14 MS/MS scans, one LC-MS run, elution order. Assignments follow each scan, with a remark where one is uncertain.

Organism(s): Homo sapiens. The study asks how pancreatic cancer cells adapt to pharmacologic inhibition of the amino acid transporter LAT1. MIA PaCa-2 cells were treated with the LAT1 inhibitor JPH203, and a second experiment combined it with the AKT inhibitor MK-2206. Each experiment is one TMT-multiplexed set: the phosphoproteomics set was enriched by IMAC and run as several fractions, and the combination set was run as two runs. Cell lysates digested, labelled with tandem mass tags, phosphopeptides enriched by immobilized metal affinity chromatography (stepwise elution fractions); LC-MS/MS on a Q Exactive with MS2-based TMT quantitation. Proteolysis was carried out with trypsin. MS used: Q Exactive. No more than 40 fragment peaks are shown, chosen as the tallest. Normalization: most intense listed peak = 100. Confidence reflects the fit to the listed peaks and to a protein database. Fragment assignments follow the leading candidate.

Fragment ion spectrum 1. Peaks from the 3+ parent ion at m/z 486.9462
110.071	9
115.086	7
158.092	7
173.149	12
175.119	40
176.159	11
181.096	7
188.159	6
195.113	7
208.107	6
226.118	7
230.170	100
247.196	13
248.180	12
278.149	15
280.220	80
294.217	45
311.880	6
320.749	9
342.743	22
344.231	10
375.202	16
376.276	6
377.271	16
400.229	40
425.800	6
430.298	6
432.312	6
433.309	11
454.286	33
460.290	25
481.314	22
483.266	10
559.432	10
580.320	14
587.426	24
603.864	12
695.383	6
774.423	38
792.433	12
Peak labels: 158.092 is y1-NH3+; 175.119 is y1+; 195.113 is PP internal; 226.118 is PQ internal; 230.170 is whole tag; 294.217 is b1++; 342.743 is b2++; 400.229 is y3+; 454.286 is p-H3PO4+++; 481.314 is b5-H3PO4++; 483.266 is y4-H3PO4+; 559.432 is a1+; 580.320 is y5-H3PO4+; 587.426 is b1+; 774.423 is y7-H3PO4+
Suggested sequence: (tmt)-K(tmt)PPPT(ph)PQR
Conf.: 95%
Intensity explained: 56%
Backbone bonds with an ion: 4 of 7

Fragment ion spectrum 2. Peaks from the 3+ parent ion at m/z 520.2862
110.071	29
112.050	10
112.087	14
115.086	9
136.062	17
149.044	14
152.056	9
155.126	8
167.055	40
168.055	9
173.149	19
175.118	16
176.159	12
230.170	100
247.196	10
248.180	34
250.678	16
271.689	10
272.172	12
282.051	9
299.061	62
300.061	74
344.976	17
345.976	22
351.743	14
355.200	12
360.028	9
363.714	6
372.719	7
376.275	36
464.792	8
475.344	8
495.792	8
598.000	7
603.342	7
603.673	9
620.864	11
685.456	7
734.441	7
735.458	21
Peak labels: 112.087 is R-NH3 immonium; 230.170 is whole tag; 271.689 is b2++; 363.714 is b4-H3PO4++; 376.275 is y1+; 475.344 is y2+; 735.458 is y4+
Suggested sequence: (tmt)-RRS(ph)DPYVK(tmt)
Conf.: 50%

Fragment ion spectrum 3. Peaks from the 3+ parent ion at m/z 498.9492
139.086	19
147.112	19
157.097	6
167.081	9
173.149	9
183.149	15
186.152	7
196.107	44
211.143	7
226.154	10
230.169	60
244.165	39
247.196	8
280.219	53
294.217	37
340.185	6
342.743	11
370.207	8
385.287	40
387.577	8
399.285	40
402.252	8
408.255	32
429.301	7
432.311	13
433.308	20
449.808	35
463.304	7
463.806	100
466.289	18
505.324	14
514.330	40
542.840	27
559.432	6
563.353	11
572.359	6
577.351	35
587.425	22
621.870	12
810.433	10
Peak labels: no ion series assigned
Suggested sequence: none found

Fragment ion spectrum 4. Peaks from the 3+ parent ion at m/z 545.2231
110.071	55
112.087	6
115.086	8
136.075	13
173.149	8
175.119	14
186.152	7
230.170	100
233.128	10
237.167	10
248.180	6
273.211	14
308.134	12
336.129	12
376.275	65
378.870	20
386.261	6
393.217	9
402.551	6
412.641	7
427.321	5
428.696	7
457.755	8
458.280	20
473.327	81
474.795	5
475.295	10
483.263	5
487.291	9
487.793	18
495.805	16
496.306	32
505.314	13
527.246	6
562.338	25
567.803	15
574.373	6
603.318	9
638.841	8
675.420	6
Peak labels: no ion series assigned
Suggested sequence: unassigned

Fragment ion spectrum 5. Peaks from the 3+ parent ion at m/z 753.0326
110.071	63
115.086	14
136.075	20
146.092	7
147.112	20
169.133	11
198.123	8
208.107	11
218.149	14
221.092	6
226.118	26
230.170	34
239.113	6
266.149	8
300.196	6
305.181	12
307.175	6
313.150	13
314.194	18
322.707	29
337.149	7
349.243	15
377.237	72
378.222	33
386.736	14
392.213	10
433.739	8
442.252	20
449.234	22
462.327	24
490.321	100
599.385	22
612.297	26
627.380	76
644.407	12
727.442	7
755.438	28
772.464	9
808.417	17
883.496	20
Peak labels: no ion series assigned
Suggested sequence: unknown

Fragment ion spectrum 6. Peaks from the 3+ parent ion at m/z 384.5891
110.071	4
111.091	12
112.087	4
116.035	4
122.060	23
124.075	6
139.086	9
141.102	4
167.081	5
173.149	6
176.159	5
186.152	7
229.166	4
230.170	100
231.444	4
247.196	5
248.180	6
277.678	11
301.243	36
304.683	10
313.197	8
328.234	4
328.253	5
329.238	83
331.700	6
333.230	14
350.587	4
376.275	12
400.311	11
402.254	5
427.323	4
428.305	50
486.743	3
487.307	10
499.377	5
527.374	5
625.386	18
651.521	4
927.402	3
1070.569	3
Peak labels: no ion series assigned
Suggested sequence: no confident match

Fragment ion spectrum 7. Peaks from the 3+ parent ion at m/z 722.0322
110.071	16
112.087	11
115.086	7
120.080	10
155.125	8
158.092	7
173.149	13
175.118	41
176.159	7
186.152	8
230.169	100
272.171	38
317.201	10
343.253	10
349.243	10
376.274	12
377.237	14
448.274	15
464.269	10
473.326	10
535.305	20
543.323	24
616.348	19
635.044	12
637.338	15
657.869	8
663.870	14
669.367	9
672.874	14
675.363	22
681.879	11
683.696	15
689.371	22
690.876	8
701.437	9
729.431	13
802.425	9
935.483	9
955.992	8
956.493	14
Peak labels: 112.087 is R-NH3 immonium; 120.080 is F immonium; 158.092 is y1-NH3+; 175.118 is y1+; 230.169 is whole tag; 349.243 is a1+; 377.237 is b1+; 448.274 is b2+; 616.348 is EK(tmt)E internal; 689.371 is p-H3PO4+++; 690.876 is b8-H3PO4++
Suggested sequence: (tmt)-FAFS(ph)TEK(tmt)EPERER
Conf.: 40%
Could also be: (tmt)-FAFST(ph)EK(tmt)EPERER, probability 25%
The fragments leave the site open.

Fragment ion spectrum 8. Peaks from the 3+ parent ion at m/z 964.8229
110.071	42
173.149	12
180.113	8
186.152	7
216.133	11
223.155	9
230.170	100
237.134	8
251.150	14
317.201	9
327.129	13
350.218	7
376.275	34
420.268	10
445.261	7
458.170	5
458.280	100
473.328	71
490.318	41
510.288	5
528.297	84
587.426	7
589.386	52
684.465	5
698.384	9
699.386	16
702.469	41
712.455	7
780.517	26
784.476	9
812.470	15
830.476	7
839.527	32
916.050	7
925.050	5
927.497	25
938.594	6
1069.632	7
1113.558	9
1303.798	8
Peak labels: no ion series assigned
Suggested sequence: no reliable match

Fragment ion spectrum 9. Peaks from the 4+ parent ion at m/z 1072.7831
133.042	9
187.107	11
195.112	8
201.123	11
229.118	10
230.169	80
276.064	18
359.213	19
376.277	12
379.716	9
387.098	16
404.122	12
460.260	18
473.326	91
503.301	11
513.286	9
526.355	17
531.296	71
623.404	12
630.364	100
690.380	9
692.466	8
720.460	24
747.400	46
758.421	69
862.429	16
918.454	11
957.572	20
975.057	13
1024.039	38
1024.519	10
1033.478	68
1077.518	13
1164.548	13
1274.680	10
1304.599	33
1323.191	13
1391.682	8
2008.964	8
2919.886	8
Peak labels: no ion series assigned
Suggested sequence: none found

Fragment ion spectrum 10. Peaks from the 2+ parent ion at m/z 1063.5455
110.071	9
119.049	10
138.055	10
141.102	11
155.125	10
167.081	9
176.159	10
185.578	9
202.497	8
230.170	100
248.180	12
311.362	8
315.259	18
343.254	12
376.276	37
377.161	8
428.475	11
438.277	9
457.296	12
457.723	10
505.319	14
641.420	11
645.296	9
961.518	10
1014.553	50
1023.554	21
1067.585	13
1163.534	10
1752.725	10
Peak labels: no ion series assigned
Suggested sequence: no reliable match

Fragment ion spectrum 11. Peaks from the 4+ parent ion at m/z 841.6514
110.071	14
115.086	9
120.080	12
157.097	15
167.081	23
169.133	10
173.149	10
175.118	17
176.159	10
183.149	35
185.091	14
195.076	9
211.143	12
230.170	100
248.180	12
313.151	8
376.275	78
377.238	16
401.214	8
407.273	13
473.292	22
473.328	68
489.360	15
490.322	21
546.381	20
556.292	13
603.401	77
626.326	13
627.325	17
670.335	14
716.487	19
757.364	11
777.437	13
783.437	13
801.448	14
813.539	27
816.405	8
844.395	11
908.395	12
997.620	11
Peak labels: no ion series assigned
Suggested sequence: not identified

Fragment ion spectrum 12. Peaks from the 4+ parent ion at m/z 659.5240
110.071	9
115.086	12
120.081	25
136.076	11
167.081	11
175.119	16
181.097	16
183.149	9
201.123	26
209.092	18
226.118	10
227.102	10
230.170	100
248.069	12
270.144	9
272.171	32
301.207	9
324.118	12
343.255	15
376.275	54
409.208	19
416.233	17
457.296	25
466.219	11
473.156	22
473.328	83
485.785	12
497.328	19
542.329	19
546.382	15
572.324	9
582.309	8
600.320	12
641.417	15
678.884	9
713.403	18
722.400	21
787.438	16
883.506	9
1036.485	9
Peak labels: no ion series assigned
Suggested sequence: unknown

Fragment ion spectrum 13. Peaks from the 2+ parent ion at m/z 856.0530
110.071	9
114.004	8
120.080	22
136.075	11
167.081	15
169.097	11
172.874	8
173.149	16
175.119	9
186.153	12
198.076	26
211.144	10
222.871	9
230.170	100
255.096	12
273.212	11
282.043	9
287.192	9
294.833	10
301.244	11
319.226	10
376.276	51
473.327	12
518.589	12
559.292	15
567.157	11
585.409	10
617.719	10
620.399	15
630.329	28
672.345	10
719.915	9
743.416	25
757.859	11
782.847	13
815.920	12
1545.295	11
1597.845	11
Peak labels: no ion series assigned
Suggested sequence: unassigned

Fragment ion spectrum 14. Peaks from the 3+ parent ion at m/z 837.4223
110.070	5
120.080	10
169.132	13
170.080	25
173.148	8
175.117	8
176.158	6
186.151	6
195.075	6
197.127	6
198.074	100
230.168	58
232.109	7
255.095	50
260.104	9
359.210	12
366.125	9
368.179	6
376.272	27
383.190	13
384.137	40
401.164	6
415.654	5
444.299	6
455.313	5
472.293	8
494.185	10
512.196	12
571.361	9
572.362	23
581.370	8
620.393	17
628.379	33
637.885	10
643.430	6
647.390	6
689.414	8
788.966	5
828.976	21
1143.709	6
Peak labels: no ion series assigned
Suggested sequence: no peptide assigned